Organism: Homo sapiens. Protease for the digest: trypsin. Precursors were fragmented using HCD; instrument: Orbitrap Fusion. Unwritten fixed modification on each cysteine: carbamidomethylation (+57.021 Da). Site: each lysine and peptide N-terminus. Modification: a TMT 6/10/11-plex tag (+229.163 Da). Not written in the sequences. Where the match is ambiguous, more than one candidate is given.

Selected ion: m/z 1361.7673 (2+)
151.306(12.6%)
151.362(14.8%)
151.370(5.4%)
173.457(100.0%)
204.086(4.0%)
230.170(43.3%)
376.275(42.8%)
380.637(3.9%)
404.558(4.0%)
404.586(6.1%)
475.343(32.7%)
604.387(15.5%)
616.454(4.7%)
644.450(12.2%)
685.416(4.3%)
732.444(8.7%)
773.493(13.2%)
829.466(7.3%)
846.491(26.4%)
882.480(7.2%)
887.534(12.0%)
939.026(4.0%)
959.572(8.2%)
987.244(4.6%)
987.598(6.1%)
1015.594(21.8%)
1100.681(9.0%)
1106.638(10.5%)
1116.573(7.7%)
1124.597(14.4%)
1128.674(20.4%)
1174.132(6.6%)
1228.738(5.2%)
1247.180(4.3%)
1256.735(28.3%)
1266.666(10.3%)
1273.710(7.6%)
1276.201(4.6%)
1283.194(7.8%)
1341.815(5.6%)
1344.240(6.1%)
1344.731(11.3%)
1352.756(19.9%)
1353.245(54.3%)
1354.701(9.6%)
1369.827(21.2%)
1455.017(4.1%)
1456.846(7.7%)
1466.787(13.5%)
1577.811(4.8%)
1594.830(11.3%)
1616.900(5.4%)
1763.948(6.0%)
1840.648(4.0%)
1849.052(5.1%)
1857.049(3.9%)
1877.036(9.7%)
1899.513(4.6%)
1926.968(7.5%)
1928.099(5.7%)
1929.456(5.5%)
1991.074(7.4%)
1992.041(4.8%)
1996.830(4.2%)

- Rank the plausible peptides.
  {"GKENQLQLSCFINQEVK": "99%"}

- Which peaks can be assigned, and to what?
  376.275 [y1], 475.343 [y2], 604.387 [y3], 732.444 [y4], 846.491 [y5], 959.572 [y6], 1106.638 [y7], 1266.666 [y8], 1466.787 [y10], 1594.830 [y11], 644.450 [b2], 773.493 [b3], 887.534 [b4], 1015.594 [b5], 1128.674 [b6], 1256.735 [b7], 1369.827 [b8], 685.416 [b8++], 1456.846 [b9], 1616.900 [b10], 1763.948 [b11], 882.480 [b11++], 1877.036 [b12], 939.026 [b12++], 1991.074 [b13], 1124.597 [b15++], 1174.132 [b16++], 829.466 [y5-NH3], 1577.811 [y11-NH3], 616.454 [a2], 987.598 [a5], 1100.681 [a6], 1228.738 [a7], 1849.052 [a12], 1352.756 [precursor-H2O++], 1353.245 [precursor-NH3++], 230.170 [intact tag]

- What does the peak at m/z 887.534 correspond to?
  Peak at m/z 887.534, assigned b4: the first 4 residues (GKEN), charge 1+.